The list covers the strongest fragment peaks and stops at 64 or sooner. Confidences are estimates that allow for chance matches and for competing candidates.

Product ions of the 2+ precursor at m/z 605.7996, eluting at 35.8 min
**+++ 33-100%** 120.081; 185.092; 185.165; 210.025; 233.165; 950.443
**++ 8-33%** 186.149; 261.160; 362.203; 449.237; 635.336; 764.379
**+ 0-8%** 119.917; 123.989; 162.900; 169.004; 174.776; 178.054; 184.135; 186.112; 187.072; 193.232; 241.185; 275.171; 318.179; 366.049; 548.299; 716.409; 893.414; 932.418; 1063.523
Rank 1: FIGEESVSSGAK - 99%
Elemental formula: C52H83N13O20
Theoretical neutral mass: 1209.5877 Da
Precursor mass error: -2.5 ppm
Order taken from the database: G10-K12
Annotated peaks:
mz,ion
275.17,y3
362.20,y4
449.24,y5
548.30,y6
635.34,y7
764.38,y8
893.41,y9
950.44,y10
1063.52,y11
261.16,b2
318.18,b3
932.42,y10-H2O
233.17,a2
187.07,internal-GE
120.08,imm F

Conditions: Protein digestion was performed with trypsin. Recorded with HCD fragmentation (instrument: Q Exactive).